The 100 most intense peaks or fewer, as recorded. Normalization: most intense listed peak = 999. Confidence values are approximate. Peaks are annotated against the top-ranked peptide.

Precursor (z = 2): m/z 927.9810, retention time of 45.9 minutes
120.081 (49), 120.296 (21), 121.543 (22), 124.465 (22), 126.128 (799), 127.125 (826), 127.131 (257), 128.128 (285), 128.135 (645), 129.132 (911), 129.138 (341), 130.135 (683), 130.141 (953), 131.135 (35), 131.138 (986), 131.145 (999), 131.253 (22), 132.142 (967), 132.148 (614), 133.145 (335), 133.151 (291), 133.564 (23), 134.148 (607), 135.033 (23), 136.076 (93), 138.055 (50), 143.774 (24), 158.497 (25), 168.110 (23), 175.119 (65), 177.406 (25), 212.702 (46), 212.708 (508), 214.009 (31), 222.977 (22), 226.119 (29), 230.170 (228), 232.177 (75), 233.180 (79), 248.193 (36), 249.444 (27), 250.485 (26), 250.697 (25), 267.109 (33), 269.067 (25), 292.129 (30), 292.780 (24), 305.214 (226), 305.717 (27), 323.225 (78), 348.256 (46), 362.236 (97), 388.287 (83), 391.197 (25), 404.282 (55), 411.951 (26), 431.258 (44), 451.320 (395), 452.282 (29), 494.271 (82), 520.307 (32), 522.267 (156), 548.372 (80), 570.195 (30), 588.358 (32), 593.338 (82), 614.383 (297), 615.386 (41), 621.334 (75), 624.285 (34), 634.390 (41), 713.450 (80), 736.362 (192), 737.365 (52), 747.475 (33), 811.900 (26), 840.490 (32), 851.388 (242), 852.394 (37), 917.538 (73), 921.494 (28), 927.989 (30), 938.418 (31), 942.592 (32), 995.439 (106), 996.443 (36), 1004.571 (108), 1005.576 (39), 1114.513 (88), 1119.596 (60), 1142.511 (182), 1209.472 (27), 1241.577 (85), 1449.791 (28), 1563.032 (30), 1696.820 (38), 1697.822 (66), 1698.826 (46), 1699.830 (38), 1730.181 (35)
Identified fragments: imm. F (120.081) | tag reporter (126.128) | tag reporter (127.125) | tag reporter (127.131) | tag reporter (128.128) | tag reporter (128.135) | tag reporter (129.132) | tag reporter (129.138) | tag reporter (130.135) | tag reporter (130.141) | tag reporter (131.135) | tag reporter (131.138) | tag reporter (131.145) | tag reporter (132.142) | tag reporter (132.148) | tag reporter (133.145) | tag reporter (133.151) | tag reporter (134.148) | imm. Y (136.076) | internal SGF (292.129) | whole tag (305.214) | b1 (362.236) | internal SGFV (391.197) | y1 (451.320) | a2 (494.271) | b2 (522.267) | a3 (593.338) | y2 (614.383) | y2 13C (615.386) | b3 (621.334) | y3 (713.450) | b4 (736.362) | b4 13C (737.365) | b5 (851.388) | b5 13C (852.394) | y5 (917.538) | b6 (938.418) | b7 (995.439) | b7 13C (996.443) | y6 (1004.571) | y6 13C (1005.576) | a8 (1114.513) | y7 (1119.596) | b8 (1142.511) | b9 (1241.577)
Proposed sequence: [TMTpro]-GC[Carbamidomethyl]VDDSGFVYK[TMTpro]
Confidence: secure, 99%
Modifications: a TMTpro tag on the N-terminus, carbamidomethylation on C2 and a TMTpro tag on K11
Monoisotopic mass: 1853.9479 Da
Precursor mass error: -0.2 ppm

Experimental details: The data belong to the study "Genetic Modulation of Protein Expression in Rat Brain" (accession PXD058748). The sample originates from Rattus norvegicus. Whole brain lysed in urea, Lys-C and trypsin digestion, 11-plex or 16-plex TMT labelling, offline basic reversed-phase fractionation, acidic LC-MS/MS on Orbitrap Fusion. Sample details: material: whole brain. The proteins had been digested by trypsin. Note that the data were acquired on Orbitrap Fusion with HCD fragmentation.